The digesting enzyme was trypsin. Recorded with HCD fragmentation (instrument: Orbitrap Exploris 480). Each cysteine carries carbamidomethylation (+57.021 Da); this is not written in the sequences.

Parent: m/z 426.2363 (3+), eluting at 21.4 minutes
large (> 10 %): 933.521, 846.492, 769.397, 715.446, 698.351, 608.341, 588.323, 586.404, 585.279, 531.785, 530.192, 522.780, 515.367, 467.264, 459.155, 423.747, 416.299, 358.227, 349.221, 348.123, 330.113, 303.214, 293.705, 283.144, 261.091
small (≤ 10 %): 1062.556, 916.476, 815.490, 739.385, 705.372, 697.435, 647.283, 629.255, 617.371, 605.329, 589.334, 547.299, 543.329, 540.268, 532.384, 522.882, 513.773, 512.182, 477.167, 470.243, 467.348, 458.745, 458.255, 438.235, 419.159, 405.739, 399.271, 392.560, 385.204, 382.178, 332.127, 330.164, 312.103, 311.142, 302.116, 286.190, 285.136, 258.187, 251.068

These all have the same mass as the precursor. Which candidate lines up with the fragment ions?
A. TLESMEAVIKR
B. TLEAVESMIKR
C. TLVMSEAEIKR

Answer: A
How many b and y ions does each candidate match? 15 for A, 7 for B and 5 for C.

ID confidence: 0.99
Assignments: [(303.214, "y2"), (416.299, "y3"), (515.367, "y4"), (258.187, "y4^2+"), (586.404, "y5"), (293.705, "y5^2+"), (715.446, "y6"), (358.227, "y6^2+"), (846.492, "y7"), (423.747, "y7^2+"), (933.521, "y8"), (467.264, "y8^2+"), (1062.556, "y9"), (531.785, "y9^2+"), (588.323, "y10^2+"), (286.190, "y2-17"), (399.271, "y3-17"), (697.435, "y6-18"), (349.221, "y6-18^2+"), (458.255, "y8-18^2+"), (458.745, "y8-17^2+"), (522.780, "y9-18^2+"), (261.091, "internal ME"), (330.113, "internal ESM-18"), (330.164, "internal LES"), (332.127, "internal MEA"), (348.123, "internal ESM"), (419.159, "internal SMEA"), (477.167, "internal ESME")]